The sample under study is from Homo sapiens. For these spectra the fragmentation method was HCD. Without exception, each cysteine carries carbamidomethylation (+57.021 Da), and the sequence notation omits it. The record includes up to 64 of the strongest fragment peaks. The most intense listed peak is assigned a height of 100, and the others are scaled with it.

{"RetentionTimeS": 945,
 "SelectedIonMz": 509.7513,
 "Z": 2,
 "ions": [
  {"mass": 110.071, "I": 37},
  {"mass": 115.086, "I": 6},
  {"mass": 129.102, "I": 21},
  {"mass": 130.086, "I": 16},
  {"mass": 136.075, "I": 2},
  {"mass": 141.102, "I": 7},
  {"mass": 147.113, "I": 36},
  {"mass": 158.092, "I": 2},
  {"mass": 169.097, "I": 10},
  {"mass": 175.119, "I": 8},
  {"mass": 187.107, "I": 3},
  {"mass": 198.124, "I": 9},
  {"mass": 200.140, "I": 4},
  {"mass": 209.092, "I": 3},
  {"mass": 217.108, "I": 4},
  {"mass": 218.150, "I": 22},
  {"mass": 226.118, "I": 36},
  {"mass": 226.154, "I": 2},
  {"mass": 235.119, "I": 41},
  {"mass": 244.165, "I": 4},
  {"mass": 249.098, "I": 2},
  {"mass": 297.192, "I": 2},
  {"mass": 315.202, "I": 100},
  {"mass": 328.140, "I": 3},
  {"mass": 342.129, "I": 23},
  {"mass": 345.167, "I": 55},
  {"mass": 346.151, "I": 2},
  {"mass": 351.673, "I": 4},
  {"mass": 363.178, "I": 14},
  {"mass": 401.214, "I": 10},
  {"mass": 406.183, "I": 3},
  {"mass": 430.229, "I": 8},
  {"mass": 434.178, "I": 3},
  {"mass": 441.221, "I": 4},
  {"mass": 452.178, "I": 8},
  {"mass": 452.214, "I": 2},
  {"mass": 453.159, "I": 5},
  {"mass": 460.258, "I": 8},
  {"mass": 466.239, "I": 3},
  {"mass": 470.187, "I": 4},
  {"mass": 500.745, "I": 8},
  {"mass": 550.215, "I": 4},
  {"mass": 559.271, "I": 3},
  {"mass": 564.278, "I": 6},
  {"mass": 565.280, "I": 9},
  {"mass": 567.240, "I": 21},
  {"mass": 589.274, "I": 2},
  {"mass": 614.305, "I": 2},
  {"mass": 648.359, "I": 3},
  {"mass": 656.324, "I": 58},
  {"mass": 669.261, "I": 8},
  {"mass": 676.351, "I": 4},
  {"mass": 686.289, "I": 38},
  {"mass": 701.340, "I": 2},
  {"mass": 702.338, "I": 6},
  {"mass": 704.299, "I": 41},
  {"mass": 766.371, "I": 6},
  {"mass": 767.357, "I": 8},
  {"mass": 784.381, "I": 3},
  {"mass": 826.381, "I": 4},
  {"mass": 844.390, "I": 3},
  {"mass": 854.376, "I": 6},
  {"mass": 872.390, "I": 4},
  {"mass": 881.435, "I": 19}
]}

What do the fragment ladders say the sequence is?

Precursor m/z 509.7513, charge 2+, neutral mass 1017.488 Da.

Series: y; read from: C-terminus; start: water plus a proton (19.018):
y1 147.113: +128.095 = K
y2 218.150: +71.037 = A
y3 315.202: +97.052 = P
y4 430.229: +115.027 = D
y5 559.271: +129.042 = E
y6 656.324: +97.053 = P
y7 784.381: +128.057 = Q
y8 881.435: +97.054 = P
Subtract the last y ion from the whole peptide (MH+): 137.06 = H

b-ion series, N-terminus onward, starting at 1.007 (a proton):
b2 235.119: +234.112 = a gap that could be A + Y, or F + S, or H + P
b3 363.178: +128.059 = Q
b5 589.274: +226.096 = a gap that could be E + P
b6 704.299: +115.025 = D
b8 872.390: +168.091 = a gap that could be A + P
Subtract the last b ion from the whole peptide (MH+, less water): 128.09 = K

The matching peptide is HPQPEDPAK; 1017.488 Da is its calculated mass.

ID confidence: confident, 99%
Interpreted peaks: 315.202 = y3 | 656.324 = y6 | 345.167 = b3-H2O | 704.299 = b6 | 235.119 = b2 | 686.289 = b6-H2O | 110.071 = immonium H | 226.118 = int. PQ | 147.113 = y1 | 342.129 = int. PED | 218.150 = y2 | 567.240 = int. PQPED | 129.102 = y1-H2O | 881.435 = y8 | 130.086 = y1-NH3 | 363.178 = b3 | 169.097 = int. PA | 198.124 = int. PQ-CO | 500.745 = prec-H2O 2+ | 767.357 = y7-NH3 | 430.229 = y4 | 141.102 = int. PA-CO | 854.376 = b8-H2O | 766.371 = y7-H2O | 872.390 = b8 | 470.187 = int. QPED | 200.140 = y2-H2O | 441.221 = y8 2+ | 217.108 = b2-H2O | 559.271 = y5 | 844.390 = a8 | 784.381 = y7 | 297.192 = y3-H2O | 589.274 = b5 | 346.151 = b3-NH3 | 452.214 = int. PQPE